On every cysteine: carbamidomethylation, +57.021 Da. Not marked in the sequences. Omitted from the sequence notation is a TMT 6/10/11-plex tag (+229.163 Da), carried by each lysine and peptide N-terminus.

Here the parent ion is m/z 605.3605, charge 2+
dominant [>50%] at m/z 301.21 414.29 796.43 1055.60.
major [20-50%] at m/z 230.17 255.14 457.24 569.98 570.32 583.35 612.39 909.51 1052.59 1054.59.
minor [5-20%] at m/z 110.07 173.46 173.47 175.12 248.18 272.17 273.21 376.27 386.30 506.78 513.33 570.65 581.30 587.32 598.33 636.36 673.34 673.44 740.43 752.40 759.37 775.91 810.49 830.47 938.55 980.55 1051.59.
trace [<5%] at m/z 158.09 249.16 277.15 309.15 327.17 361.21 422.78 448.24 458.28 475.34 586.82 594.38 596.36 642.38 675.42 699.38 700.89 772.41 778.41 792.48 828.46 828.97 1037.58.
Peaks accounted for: 175.12 y_1; 272.17 y_2; 598.33 y_5; 699.38 y_6; 796.43 y_7; 909.51 y_8; 301.21 b_1; 414.29 b_2; 612.39 b_4; 810.49 b_6; 938.55 b_7; 158.09 y_1-17; 255.14 y_2-17; 581.30 y_5-17; 778.41 y_7-18; 594.38 b_4-18; 792.48 b_6-18; 273.21 a_1; 386.30 a_2; 596.36 precursor-18^2; 309.15 int. PTQ-18; 327.17 int. PTQ; 230.17 tag ion
Interpretation: ALPTPTQPR
Confidence: near certain, 99%
Close rivals: n/a
Error: -1.3 ppm
Explained intensity: 50%
Cleavages seen: 7 of 8
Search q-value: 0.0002
Protein's organism: Chaetomium thermophilum
Residues the ladder does not order: P5-T6

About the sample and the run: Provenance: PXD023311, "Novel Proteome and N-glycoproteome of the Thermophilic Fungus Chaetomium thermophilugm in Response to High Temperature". Organism of origin: Thermochaetoides thermophila. Experimental condition: strain: CGMCC 3.17990; material: mycelium; medium: CCM medium; time: 3 days growth; temperature: 30, 50 and 55 °C mixed in one TMT set; fraction: 3. The protein sample was treated with trypsin for digestion. For these measurements the instrument was Q Exactive Plus and fragmentation was done by HCD.